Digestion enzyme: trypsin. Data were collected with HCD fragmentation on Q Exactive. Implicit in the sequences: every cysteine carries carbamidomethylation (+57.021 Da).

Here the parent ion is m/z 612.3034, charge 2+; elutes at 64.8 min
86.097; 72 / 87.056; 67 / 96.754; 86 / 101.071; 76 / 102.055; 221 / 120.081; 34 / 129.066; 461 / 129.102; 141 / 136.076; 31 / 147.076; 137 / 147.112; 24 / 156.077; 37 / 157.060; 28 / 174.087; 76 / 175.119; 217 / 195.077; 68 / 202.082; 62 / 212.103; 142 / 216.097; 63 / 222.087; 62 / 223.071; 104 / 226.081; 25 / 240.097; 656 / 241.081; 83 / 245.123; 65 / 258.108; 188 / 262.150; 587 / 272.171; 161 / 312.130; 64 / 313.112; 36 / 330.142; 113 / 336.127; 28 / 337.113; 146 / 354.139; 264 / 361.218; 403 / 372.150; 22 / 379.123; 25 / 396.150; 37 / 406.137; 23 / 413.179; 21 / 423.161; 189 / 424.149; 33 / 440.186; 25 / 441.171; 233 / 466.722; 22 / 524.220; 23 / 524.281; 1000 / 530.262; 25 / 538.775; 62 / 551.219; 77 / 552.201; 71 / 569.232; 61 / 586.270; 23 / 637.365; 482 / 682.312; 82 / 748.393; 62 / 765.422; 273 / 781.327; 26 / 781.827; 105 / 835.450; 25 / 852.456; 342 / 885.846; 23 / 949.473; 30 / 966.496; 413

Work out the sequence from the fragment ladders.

Precursor neutral mass is 1222.592 Da (m/z 612.3034, charge state 2+).

y ladder (C-terminus first), start = water + proton (19.018):
y1 175.119: +156.101 = R
y2 262.150: +87.031 = S
y3 361.218: +99.068 = V
y4 524.281: +163.063 = Y
y5 637.365: +113.084 = L/I
y6 765.422: +128.057 = Q
y7 852.456: +87.034 = S
y8 966.496: +114.040 = N
Last y ion to MH+: 257.10 = a gap that could be A + W, or E + Q

From a start of one proton (1.007), the b ions read from the N-terminal end:
b2 258.108: +257.101 = a gap that could be A + W, or C(+57.02) + P, or E + Q
b3 372.150: +114.042 = N

Partial sequence: (257.101 Da)NSQLYVSR. Leu and Ile weigh the same, so both are written L.

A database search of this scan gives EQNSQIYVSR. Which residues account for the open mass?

The gap of 257.101 is EQ, calculated 257.101.
Peptide mass: 1222.594 Da (calculated).

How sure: firm
Assigned peaks: L/I immonium 86.097, N immonium 87.056, Q immonium 101.071, a(1) 102.055, Y immonium 136.076, int NS-CO 174.087, y(1) 175.119, int NS 202.082, int SQ 216.097, b(2)-H2O 240.097, b(2)-NH3 241.081, y(2)-NH3 245.123, b(2) 258.108, y(2) 262.150, int QNS-H2O 312.130, int QNS 330.142, b(3)-H2O 354.139, y(3) 361.218, b(3) 372.150, b(4)-H2O 441.171, y(4) 524.281, y(9)-H2O^2 538.775, b(5)-H2O 569.232, y(5) 637.365, b(6)-H2O 682.312, y(6)-NH3 748.393, y(6) 765.422, y(7) 852.456, y(8)-NH3 949.473, y(8) 966.496